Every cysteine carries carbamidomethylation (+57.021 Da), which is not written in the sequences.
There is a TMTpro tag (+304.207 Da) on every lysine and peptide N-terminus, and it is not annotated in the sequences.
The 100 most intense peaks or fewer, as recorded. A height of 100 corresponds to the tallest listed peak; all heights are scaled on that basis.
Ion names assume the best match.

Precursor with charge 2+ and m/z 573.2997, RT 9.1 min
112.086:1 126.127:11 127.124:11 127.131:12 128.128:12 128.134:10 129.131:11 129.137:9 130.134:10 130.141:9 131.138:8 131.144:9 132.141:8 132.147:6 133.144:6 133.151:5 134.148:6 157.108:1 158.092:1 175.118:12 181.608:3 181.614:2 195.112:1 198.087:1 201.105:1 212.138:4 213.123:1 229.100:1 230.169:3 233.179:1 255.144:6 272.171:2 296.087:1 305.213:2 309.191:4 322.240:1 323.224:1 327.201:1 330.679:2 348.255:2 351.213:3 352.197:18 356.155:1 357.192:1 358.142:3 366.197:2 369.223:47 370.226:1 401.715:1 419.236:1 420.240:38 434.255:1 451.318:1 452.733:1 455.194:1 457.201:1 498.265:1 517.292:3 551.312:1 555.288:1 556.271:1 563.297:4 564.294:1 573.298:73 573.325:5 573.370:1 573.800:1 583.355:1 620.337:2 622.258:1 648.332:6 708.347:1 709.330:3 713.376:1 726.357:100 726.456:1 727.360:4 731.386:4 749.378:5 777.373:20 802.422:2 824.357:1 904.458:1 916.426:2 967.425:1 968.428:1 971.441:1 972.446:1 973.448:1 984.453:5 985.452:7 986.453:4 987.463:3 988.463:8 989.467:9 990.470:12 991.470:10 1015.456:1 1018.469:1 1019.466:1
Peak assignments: 175.118 = y1, 272.171 = y2, 369.223 = y3, 498.265 = y4, 726.357 = y6, 420.240 = b1, 517.292 = b2, 648.332 = b3, 777.373 = b4, 157.108 = y1-H2O, 158.092 = y1-NH3, 255.144 = y2-NH3, 351.213 = y3-H2O, 352.197 = y3-NH3, 708.347 = y6-H2O, 709.330 = y6-NH3, 620.337 = a3, 749.378 = a4, 564.294 = precursor-H2O++, 573.298 = precursor++, 195.112 = internal PP, 201.105 = internal PM-CO, 229.100 = internal PM, 358.142 = internal PME, 455.194 = internal PMEP, 112.086 = imm R-NH3, 305.213 = intact tag, 126.127 = reporter ion, 127.124 = reporter ion, 127.131 = reporter ion, 128.128 = reporter ion, 128.134 = reporter ion, 129.131 = reporter ion, 129.137 = reporter ion, 130.134 = reporter ion, 130.141 = reporter ion, 131.138 = reporter ion, 131.144 = reporter ion, 132.141 = reporter ion, 132.147 = reporter ion, 133.144 = reporter ion, 133.151 = reporter ion, 134.148 = reporter ion, 370.226 = y3 M+1, 573.800 = precursor++ M+1, 727.360 = y6 M+1
Peptide matches:
- DPMEPPR | very high
Elemental formula: C43[13C]7H81N11[15N]2O15S
Calculated mass: 1144.5871 Da
Precursor error: -2.0 ppm
Intensity explained: 80%
Stretches of unproven order: none

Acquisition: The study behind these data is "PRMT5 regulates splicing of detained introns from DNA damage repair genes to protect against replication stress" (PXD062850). The sample was prepared from Homo sapiens. Digestion was done with trypsin. Spectra from Orbitrap Eclipse, fragmentation method HCD.